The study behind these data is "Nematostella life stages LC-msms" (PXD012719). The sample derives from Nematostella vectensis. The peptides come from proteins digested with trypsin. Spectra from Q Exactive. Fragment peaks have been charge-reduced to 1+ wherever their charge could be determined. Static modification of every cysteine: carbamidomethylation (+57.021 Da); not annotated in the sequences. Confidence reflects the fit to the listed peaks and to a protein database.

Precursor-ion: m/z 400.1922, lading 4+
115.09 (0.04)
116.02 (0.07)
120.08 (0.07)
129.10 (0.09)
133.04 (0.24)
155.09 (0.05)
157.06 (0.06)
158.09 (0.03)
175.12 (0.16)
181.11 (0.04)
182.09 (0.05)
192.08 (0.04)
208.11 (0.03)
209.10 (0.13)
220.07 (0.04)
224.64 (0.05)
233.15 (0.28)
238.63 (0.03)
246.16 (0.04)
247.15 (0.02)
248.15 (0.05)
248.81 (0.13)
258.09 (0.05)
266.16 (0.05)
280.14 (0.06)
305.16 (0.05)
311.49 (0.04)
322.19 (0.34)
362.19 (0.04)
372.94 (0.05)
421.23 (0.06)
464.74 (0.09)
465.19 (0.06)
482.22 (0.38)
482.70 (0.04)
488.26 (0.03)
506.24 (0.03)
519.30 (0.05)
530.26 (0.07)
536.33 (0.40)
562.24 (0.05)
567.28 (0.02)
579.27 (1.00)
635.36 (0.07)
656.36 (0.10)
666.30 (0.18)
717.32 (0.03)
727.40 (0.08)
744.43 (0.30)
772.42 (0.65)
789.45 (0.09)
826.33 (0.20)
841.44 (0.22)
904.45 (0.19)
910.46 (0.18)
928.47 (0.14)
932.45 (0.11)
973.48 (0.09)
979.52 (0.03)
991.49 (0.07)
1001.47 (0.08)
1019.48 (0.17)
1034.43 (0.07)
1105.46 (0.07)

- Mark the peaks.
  {"F immonium": 120.08, "C(cam) immonium": 133.04, "y1-NH3": 158.09, "y1": 175.12, "int. AH-CO": 181.11, "b3-NH3++": 182.09, "int. AH": 209.10, "b4-NH3++": 238.63, "b4++": 247.15, "b2-H2O": 248.15, "int. PC": 258.09, "b2": 266.16, "int. AAH": 280.14, "y2-NH3": 305.16, "b8+++": 311.49, "y2": 322.19, "b3-H2O": 362.19, "y3-NH3": 465.19, "y3": 482.22, "y4-NH3": 562.24, "y4": 579.27, "b6": 635.36, "y5": 666.30, "a7": 744.43, "b7": 772.42, "y6": 826.33, "a8": 904.45, "b8": 932.45, "a9": 991.49, "b9-H2O": 1001.47, "b9": 1019.48, "y8": 1034.43, "y9": 1105.46}

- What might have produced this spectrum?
    HKNLAAHCSPCFR (confident)

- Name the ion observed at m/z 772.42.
  m/z 772.42 is due to b7, that is, the first 7 residues (HKNLAAH), charge 1+.

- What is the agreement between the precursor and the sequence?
  Taking 400.1923 as the calculated m/z, the error equals -0.3 ppm.